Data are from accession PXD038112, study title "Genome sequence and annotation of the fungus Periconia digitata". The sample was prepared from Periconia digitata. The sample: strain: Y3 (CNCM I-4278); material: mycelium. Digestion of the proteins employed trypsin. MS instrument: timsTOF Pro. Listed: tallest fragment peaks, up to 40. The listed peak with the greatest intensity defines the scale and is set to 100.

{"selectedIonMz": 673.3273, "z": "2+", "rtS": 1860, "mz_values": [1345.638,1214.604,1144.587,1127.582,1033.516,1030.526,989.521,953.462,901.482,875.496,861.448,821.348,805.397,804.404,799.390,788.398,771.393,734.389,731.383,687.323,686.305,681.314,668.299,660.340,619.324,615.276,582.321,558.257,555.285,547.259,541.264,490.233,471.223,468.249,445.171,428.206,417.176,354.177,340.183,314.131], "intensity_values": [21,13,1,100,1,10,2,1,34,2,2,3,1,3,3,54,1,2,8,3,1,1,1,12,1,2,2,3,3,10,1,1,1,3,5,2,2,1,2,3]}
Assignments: 314.131 internal SPE, 340.183 internal PEL, 417.176 a4, 445.171 b4, 490.233 y3, 547.259 y4, 555.285 y10-H2O^2+, 558.257 b5, 615.276 b6, 660.340 y5, 668.299 b7-H2O, 686.305 b7, 731.383 y6, 788.398 y7, 799.390 b8, 901.482 y8, 1030.526 y9, 1127.582 y10, 1214.604 y11, 1345.638 precursor
Best candidate: MSPELGAIGWER (99%)
Modified residues: none | Calculated mass: 1344.6496 Da | Error: -7.1 ppm | Intensity explained: 89% | Bonds covered: 9 of 11 | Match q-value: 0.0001 | Precursor neutral mass: 1344.640 Da | Order not shown by the fragments: W10-R12